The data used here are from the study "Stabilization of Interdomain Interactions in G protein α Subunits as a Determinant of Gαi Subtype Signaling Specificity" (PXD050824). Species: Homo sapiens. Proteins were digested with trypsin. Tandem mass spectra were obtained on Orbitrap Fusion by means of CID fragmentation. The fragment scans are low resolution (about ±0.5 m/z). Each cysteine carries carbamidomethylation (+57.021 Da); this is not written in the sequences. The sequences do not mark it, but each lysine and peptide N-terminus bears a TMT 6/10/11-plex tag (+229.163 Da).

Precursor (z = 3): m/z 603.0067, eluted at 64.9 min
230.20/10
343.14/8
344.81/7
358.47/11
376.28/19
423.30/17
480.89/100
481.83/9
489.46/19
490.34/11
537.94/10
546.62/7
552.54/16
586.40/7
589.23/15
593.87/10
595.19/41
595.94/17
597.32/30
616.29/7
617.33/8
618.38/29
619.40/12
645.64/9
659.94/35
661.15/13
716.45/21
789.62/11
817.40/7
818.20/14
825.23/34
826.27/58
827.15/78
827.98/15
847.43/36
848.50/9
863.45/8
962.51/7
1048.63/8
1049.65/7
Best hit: KEEDNDEIK (99%)
Formula: C69[13C]12H134N15[15N]3O27; Calculated mass: 1805.9979 Da; Bonds covered: 7 of 8; Protein's organism: Homo sapiens; Precursor neutral mass: 1805.998 Da; Order not shown by the fragments: K1-E2
Matched peaks: [(376.28, "y1"), (423.30, "b3^2"), (480.89, "b4^2"), (489.46, "y2"), (537.94, "b5^2"), (546.62, "y7^2"), (586.40, "b6-18^2"), (595.19, "b6^2"), (597.32, "parent-18^3"), (618.38, "y3"), (619.40, "y3 13C"), (659.94, "b7^2"), (716.45, "b2 or b8^2"), (817.40, "a3"), (847.43, "y5"), (848.50, "y5 13C"), (962.51, "y6")]